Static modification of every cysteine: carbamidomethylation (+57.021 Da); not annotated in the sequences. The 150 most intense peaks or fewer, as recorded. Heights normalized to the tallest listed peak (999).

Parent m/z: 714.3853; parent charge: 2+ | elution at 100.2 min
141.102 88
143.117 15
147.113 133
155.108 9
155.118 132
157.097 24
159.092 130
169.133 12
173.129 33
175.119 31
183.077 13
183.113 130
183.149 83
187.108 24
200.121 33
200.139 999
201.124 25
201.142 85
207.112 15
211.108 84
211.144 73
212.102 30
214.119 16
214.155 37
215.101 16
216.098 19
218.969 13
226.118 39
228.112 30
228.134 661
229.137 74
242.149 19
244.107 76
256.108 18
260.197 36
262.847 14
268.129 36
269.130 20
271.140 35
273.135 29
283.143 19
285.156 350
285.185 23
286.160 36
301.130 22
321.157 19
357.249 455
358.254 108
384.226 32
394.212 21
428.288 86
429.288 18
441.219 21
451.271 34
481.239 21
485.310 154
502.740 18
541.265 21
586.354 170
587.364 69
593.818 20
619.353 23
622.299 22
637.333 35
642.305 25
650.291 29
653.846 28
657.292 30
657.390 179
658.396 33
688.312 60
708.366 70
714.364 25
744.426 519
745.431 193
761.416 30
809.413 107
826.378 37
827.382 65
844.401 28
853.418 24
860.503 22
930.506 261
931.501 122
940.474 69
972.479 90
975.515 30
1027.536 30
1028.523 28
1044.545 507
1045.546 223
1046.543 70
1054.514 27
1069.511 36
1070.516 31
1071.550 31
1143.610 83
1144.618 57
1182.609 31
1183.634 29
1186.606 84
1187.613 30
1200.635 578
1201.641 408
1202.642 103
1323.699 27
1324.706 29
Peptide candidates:
  NIGVNWSATGAPIK | confident, 99%
Formula: C64H102N18O19
Monoisotopic mass: 1426.7569 Da
Mass error: -0.6 ppm
Intensity explained: 76%
Bond coverage: 12 of 13
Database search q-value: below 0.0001
Measured neutral mass: 1426.756 Da
Identified fragments: 147.11 = y1 | 157.10 = int(GV) | 159.09 = Imm-W | 183.15 = int(PI-CO) | 200.14 = a2 | 201.14 = a2+i | 211.11 = b2-NH3 | 211.14 = int(PI) | 214.12 = int(VN) | 226.12 = int(GAP) | 228.13 = b2 | 229.14 = b2+i | 260.20 = y2 | 268.13 = b3-NH3 | 271.14 = int(GVN) | 273.14 = int(NW-CO) | 285.16 = b3 | 286.16 = b3+i | 301.13 = int(NW) | 357.25 = y3 | 358.25 = y3+i | 384.23 = b4 | 428.29 = y4 | 429.29 = y4+i | 481.24 = b5-NH3 | 485.31 = y5 | 586.35 = y6 | 657.39 = y7 | 658.40 = y7+i | 744.43 = y8 | 745.43 = y8+i | 930.51 = y9 | 931.50 = y9+i | 1044.55 = y10 | 1045.55 = y10+i | 1046.54 = y10+2i | 1143.61 = y11 | 1144.62 = y11+i | 1200.64 = y12 | 1201.64 = y12+i | 1202.64 = y12+2i

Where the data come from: Conditions of this sample: organism: Bdellovibrio bacteriovorus; material: cells; extract: whole cell extract; method: Q Exactive, HCD, 120 min gradient. Peptides were generated by digestion with trypsin. The peptide ions were fragmented by HCD.